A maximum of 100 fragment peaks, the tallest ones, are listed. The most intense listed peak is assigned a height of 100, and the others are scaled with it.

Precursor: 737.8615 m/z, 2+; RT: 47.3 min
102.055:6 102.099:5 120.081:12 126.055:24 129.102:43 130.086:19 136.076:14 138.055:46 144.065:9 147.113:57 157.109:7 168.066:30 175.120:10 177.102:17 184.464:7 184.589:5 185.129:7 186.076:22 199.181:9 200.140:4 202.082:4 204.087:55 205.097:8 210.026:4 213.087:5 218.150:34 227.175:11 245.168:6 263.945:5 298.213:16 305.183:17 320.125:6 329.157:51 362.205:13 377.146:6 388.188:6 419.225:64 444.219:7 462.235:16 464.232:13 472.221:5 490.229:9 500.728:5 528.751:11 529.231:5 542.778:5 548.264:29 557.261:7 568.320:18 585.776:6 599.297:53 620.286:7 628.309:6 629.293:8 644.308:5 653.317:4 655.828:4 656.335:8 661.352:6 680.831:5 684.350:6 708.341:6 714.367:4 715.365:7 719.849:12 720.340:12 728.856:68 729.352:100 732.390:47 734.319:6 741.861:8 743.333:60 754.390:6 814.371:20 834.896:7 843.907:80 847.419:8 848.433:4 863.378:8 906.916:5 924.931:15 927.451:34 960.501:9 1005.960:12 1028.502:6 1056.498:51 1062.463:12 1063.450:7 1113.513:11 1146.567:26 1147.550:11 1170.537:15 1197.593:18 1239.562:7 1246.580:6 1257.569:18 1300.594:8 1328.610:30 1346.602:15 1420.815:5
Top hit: RGDGELDALEGGSAK, probability 0.99
Molecular formula: C59H99N19O25 | Calculated mass: 1473.7059 Da | Cleavages seen: 11 of 14 | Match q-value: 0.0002 | Source protein: Vab-10 (WBGene00097822, A0A2A6BT21) | Residues: 864-878 | Measured neutral mass: 1473.708 Da
Assigned peaks: 102.055 = immonium E, 129.102 = y1-H2O, 130.086 = y1-NH3, 147.113 = y1, 185.129 = int AL, 200.140 = y2-H2O, 202.082 = int GGS, 218.150 = y2, 305.183 = y3, 329.157 = b3, 362.205 = y4, 419.225 = y5, 464.232 = b9²⁺, 528.751 = b10²⁺, 548.264 = y6, 557.261 = b11²⁺, 585.776 = b12²⁺, 620.286 = b13-H2O²⁺, 628.309 = b6, 629.293 = b13²⁺, 661.352 = y7, 715.365 = y8-NH3, 728.856 = parent-H2O²⁺, 729.352 = parent-NH3²⁺, 732.390 = y8, 743.333 = b7, 814.371 = b8, 847.419 = y9, 927.451 = b9, 960.501 = y10, 1028.502 = a10, 1056.498 = b10, 1113.513 = b11, 1146.567 = y12, 1170.537 = b12, 1239.562 = b13-H2O, 1257.569 = b13, 1300.594 = y14-H2O, 1328.610 = b14

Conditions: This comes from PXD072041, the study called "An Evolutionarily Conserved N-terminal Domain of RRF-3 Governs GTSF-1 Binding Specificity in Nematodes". Species in the dataset: Caenorhabditis briggsae and Pristionchus pacificus. The sample: material: whole animals (gravid adults); genotype: wild type; treatment: IgG control (rabbit IgG); time: adult; extract: immunoprecipitation. Cleaved with trypsin. Fragmentation was carried out by HCD, with Q Exactive Plus as the instrument.